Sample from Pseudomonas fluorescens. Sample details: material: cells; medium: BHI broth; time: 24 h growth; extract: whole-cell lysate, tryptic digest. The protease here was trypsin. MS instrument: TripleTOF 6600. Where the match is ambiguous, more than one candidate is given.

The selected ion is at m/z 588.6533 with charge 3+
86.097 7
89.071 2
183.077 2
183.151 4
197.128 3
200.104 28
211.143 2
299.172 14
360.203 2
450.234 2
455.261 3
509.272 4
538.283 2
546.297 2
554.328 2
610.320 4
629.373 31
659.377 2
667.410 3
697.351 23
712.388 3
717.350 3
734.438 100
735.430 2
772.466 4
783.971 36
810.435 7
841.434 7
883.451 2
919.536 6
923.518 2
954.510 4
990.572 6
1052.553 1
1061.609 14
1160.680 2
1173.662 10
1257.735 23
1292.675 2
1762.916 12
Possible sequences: {"ELEALGVEILSTGGTFK": "strong, 90%"}
Modifications: none
Chemical formula: C79H130N18O27
Theoretical neutral mass: 1762.9353 Da
Bond coverage: 6 of 16
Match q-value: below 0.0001
From protein: Bifunctional purine biosynthesis protein PurH (purH, C3K6E0)
Location: 29-45
Neutral mass: 1762.938 Da
Matched peaks: y5 = 509.272 | y6 = 610.320 | y7 = 697.351 | y8 = 810.435 | y9 = 923.518 | y10 = 1052.553 | b7 = 712.388 | b8 = 841.434 | b9 = 954.510 | b5-H2O = 538.283 | immonium L/I = 86.097